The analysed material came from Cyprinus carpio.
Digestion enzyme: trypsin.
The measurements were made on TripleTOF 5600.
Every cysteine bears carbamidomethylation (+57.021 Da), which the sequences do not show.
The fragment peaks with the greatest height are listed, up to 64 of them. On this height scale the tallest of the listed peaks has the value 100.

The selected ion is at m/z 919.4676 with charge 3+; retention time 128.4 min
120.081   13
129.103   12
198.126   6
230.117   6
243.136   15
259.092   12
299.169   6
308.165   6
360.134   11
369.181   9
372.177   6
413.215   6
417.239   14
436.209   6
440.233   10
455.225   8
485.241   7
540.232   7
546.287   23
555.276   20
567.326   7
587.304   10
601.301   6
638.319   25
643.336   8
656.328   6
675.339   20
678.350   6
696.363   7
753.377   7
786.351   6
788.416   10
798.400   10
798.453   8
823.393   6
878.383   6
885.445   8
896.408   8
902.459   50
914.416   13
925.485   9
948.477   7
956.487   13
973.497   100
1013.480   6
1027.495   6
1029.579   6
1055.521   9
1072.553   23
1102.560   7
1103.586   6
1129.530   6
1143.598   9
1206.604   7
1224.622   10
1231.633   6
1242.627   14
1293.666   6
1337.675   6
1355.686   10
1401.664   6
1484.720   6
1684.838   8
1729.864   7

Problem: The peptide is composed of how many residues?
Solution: A total of 24 residues.

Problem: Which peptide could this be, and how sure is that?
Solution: [-17.0265]-QLTQTTEEIKSLEEAVANLEEELR [99%]

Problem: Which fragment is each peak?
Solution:
ion	m/z
y8	973.497
y7	902.459
b6-H2O	638.319
y4	546.287
y9	1072.553
b5	555.276
y5	675.339
y3	417.239
b11	1242.627
b8	914.416
int EE	259.092
b12	1355.686
y6	788.416
b14-H2O^2	798.400
b11-H2O	1224.622
y9-NH3	1055.521
y10	1143.598
y7-NH3	885.445
b8-H2O	896.408
b15	1684.838
y15	1729.864
b9	1027.495
b12-H2O	1337.675
int ANL	299.169
int EEI	372.177
b6	656.328
b12^2	678.350
b13	1484.720
y12	1401.664
b3-H2O	308.165

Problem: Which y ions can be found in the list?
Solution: y3, y4, y5, y6, y7, y8, y9, y10, y12 and y15.